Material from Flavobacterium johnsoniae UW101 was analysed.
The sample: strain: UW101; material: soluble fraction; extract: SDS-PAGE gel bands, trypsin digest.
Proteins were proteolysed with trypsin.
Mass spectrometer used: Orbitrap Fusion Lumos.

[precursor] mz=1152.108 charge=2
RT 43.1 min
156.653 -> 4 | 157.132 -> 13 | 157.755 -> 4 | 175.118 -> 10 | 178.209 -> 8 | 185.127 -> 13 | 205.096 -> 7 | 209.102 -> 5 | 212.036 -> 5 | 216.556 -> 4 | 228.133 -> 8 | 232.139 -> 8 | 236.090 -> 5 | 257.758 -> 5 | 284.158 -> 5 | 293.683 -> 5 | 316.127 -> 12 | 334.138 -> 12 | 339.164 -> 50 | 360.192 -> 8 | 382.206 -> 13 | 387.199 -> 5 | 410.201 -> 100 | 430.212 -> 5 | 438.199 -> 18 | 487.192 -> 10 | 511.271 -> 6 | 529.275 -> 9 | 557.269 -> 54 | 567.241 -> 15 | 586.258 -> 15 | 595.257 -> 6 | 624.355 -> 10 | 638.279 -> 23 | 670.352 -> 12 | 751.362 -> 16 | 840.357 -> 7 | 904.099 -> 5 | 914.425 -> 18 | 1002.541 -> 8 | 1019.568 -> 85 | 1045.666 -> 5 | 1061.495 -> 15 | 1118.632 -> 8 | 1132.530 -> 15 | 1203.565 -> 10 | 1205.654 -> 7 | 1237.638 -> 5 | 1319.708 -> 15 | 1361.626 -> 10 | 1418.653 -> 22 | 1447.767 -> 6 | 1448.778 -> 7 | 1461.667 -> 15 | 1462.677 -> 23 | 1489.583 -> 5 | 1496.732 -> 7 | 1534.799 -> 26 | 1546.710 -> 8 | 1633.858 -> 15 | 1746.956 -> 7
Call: (pyro)-QINAFIVSQNSVPGIQLAHAGR
Est. probability: 99%
Could also be: none found
Modifications: cyclisation to pyroglutamate on the N-terminus | Formula: C102H163N31O30 | Cleavages seen: 13 of 21 | Protein's organism: Flavobacterium johnsoniae | Measured neutral mass: 2302.201 Da | Stretches of unproven order: Q1-N3, N10-S11, P13-Q16, A18-A20
Fragment annotation:
157.132,internal LA-28
175.118,y1
185.127,internal LA
209.102,internal AH
228.133,internal IN
232.139,y2
284.158,internal SVP
339.164,b3
382.206,a4
410.201,b4
511.271,y5
529.275,a5
557.269,b5
624.355,y6
670.352,b6
1002.541,y10-17
1019.568,y10
1118.632,y11
1319.708,y13
1447.767,y14
1448.778,y14 13C
1534.799,y15
1633.858,y16
1746.956,y17